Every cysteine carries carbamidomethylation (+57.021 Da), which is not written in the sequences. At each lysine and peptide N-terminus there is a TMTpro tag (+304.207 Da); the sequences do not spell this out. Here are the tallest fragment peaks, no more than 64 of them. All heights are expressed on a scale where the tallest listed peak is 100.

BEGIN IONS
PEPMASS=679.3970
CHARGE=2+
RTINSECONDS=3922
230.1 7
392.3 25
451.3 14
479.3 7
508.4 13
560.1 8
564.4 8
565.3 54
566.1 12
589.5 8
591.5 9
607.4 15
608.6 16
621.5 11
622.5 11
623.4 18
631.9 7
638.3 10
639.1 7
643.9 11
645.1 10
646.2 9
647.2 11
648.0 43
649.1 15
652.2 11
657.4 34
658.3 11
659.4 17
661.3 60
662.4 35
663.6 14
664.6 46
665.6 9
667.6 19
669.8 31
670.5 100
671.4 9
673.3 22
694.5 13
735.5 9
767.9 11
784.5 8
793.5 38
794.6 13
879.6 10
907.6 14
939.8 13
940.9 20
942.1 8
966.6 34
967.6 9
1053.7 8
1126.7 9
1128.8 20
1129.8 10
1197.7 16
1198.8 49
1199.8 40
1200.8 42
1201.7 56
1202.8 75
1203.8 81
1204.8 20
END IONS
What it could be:
1) SSGSAVGGK: near certain
Mods: only the fixed ones
Calculated monoisotopic mass: 1356.7858 Da
Precursor mass error: -4.7 ppm
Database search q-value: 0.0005
Protein: MAP/microtubule affinity-regulating kinase 3 (MARK3, P27448)
Position in protein: 455-463
Taxon: Homo sapiens
Observed mass: 1356.779 Da
Residues whose order the peaks leave open: G3-S4
Ions assigned: 392.3 -> b1, 451.3 -> a2 or y1, 479.3 -> b2, 508.4 -> y2 or a3, 565.3 -> y3, 566.1 -> y3 isotope, 623.4 -> b4, 664.6 -> y4, 665.6 -> y4 isotope, 670.5 -> precursor-18^2+, 694.5 -> b5, 735.5 -> y5, 793.5 -> b6, 794.6 -> b6 isotope, 879.6 -> y7, 907.6 -> b8, 966.6 -> y8, 967.6 -> y8 isotope

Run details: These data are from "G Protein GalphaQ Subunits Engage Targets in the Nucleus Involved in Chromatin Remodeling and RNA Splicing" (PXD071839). organism=Homo sapiens. Conditions of this sample: strain: HEK293A; material: cells; extract: streptavidin pulldown of biotinylated proteins; multiplexed conditions: Galphaq(Q209L)-TurboID, Galphaq(wild type)-TurboID, TurboID-CaaX control. Enzymatic digestion was performed using trypsin. Spectra were recorded on Orbitrap Fusion using CID fragmentation. MS2 resolution: low (0.5 m/z tolerance).